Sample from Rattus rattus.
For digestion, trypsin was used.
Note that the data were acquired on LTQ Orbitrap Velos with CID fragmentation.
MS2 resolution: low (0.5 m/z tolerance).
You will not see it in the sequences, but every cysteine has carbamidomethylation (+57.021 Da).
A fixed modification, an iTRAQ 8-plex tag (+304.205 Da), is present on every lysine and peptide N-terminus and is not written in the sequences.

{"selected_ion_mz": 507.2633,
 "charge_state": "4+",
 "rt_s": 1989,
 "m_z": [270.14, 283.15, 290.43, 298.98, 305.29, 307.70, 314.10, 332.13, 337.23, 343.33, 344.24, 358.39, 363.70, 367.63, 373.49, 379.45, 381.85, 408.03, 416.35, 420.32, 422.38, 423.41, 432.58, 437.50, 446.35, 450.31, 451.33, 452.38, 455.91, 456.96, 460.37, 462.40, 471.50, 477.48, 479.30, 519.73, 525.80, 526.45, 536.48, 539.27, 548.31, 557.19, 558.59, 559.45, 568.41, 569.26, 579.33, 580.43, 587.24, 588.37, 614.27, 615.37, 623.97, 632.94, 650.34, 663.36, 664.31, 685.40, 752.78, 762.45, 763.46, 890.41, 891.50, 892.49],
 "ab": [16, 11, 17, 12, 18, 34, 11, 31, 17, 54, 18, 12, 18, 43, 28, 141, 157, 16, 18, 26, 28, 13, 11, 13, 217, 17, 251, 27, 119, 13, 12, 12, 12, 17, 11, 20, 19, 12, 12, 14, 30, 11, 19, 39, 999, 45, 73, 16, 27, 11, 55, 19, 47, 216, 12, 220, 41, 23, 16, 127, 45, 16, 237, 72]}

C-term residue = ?
That is lysine (K).

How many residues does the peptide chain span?
Number of residues: 14.

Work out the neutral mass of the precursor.
The m/z less the proton mass (1.00728), all multiplied by 4, is 2025.024 Da.

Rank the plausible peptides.
DQDVEPGAPSM(+15.99)GAK (99%)

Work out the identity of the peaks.
b4(2+) = 381.85, b1 = 420.32, b5(2+) = 446.35, y1 = 451.33, y1+i = 452.38, y6(2+) = 455.91, b2 = 548.31, y9(2+) = 568.41, y3 = 579.33, y3+i = 580.43, y10-H2O(2+) = 623.97, y10(2+) = 632.94, b3 = 663.36, b3+i = 664.31, b4 = 762.45, b4+i = 763.46, b5 = 891.50